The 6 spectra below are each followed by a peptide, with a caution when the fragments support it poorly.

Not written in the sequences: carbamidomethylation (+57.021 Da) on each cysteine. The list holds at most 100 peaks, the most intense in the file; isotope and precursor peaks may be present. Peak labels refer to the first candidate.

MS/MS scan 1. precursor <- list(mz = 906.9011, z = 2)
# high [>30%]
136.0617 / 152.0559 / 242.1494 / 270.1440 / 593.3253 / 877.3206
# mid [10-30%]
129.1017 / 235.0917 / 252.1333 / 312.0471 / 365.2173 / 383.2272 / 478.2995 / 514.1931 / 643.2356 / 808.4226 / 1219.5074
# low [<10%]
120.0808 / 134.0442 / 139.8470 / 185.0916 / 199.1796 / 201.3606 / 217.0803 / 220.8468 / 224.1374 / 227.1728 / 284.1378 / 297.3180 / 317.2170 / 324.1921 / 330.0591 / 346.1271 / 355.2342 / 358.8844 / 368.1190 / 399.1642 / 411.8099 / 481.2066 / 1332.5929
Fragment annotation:
y1 +D	134.0442
y2 +T	235.0917
y7	877.3206
y10 +DVK	1219.5074
y11 +L	1332.5929
b3 +SS(ph)I	368.1190
b4 +L	481.2066
y2-H2O	217.0803
y3-H2O	346.1271
b3-H3PO4	270.1440
b4-H3PO4	383.2272
internal PWD	399.1642
internal PWDD	514.1931
internal PWDDE	643.2356
Match: SS(ph)ILLDVKPWDDETD
Certainty: 0.65
Not ruled out: S(ph)SILLDVKPWDDETD - 0.25
The site of the modification is ambiguous.

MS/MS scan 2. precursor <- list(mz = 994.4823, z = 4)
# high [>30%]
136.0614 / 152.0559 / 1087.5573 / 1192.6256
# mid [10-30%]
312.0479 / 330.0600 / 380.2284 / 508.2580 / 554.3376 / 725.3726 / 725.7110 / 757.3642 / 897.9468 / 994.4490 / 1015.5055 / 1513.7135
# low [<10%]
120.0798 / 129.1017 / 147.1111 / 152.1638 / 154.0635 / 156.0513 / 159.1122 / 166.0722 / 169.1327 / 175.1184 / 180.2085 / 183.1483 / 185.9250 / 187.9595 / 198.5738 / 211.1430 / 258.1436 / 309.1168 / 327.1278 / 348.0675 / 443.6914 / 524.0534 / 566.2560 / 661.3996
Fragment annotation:
y1 +K	147.1111
y5	554.3376
y9	1015.5055
y9++	508.2580
y15	1513.7135
y15++	757.3642
y18++ +PAL	897.9468
y22++	1087.5573
y22+++	725.3726
y24++ +PL	1192.6256
y1-H2O	129.1017
b4-H3PO4	327.1278
internal PL-CO	183.1483
internal PL	211.1430
internal ASV	258.1436
internal PPGK	380.2284
imm F	120.0798
y22+++ iso1	725.7110
Match: EGGT(ph)ASVATGPDSPSPVPLPPGKPALPGADGTPFGCPPGRK isolated at M+1
Certainty: 0.30
Not ruled out: DPNYLNLFIIVMENRNLHS(ph)PEYLEMALPLFCK isolated at M+1 - 0.10

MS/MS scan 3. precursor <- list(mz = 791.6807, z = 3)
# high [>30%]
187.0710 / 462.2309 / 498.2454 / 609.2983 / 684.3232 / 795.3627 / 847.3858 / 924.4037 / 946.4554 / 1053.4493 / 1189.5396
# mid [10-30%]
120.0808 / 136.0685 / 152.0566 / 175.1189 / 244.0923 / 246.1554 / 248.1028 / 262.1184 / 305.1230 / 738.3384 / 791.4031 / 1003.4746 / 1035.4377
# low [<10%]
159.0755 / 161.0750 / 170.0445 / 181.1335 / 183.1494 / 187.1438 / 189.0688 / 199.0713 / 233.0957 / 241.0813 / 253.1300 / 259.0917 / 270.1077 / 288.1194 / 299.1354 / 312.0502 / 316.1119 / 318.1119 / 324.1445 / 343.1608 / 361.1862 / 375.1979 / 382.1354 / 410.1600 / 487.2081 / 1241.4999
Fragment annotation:
y1 +R	175.1189
y2 +A	246.1554
y3 +E	375.1979
y4 +S	462.2309
y5 +F	609.2983
y6 +E	738.3384
y7 +G	795.3627
y8 +E	924.4037
y9 +E	1053.4493
y11 +GM	1241.4999
b2 +(carb)-AF	262.1184
b3 +V	361.1862
b4 +H	498.2454
b5 +W	684.3232
b6 +Y	847.3858
b7 +V	946.4554
b8 +G	1003.4746
b10 +EG	1189.5396
y9-H2O	1035.4377
internal GE-CO	159.0755
internal GM-CO	161.0750
internal GE	187.0710
internal GM	189.0688
internal EE-H2O	241.0813
internal GEG	244.0923
internal EE	259.0917
internal SEA-H2O	270.1077
internal SEA	288.1194
internal EEG	316.1119
internal EGM	318.1119
internal HW	324.1445
internal VGEG	343.1608
internal HWY	487.2081
imm F	120.0808
Match: (carb)-AFVHWYVGEGMEEGEFSEAR
Certainty: 0.90

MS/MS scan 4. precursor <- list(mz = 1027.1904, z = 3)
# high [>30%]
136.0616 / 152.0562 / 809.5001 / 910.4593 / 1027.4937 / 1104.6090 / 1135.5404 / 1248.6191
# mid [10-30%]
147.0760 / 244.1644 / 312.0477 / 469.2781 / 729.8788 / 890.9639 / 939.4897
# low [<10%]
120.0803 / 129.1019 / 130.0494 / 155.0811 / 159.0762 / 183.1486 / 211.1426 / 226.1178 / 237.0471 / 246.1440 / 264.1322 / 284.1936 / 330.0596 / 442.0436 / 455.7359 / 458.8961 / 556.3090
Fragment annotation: none
Match: no reliable match

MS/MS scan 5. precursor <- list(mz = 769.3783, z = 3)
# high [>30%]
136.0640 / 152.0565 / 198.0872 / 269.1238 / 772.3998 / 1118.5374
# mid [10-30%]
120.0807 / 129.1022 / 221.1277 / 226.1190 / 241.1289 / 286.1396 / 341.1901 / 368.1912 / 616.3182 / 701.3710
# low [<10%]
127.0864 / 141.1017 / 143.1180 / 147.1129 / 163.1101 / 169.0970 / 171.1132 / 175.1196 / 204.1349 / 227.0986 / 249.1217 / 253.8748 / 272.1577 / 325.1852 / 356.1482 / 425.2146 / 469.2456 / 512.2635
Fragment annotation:
y1 +K	147.1129
y2 +G	204.1349
y3 +H	341.1901
y4 +Q	469.2456
y5 +F	616.3182
y7 +GV	772.3998
y10 +SCV	1118.5374
b2 +(carb)-GP	198.0872
b3 +A	269.1238
b4 +V	368.1912
b5 +G	425.2146
y1-H2O	129.1022
a3	241.1289
internal PA-CO	141.1017
internal AV-CO	143.1180
internal PA	169.0970
internal AV	171.1132
internal LGT	272.1577
internal GID	286.1396
internal PAVG	325.1852
internal VFQH	512.2635
imm F	120.0807
Match: (carb)-GPAVGIDLGTTYSCVGVFQHGK
Certainty: 0.85

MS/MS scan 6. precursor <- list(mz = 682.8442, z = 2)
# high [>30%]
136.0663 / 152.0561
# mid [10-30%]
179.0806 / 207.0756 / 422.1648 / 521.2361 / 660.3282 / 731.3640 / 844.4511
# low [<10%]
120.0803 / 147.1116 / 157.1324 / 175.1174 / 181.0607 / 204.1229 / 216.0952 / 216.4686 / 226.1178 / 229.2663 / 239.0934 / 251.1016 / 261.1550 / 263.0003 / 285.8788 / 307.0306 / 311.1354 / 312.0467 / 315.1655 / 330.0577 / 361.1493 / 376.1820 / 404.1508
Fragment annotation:
y1 +K	147.1116
y2 +N	261.1550
y3 +D	376.1820
y6 +NGL	660.3282
y7 +A	731.3640
y8 +L	844.4511
b1 +(carb)-Y	207.0756
b3 +SQ	422.1648
b4 +V	521.2361
b3-H2O	404.1508
a1	179.0806
internal SQV	315.1655
Match: (carb)-YSQVLANGLDNK
Certainty: 0.85

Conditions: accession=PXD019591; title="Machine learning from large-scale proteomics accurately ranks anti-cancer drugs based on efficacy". The sample was taken from Homo sapiens. Digestion: trypsin. Analysis was carried out on Q Exactive Plus.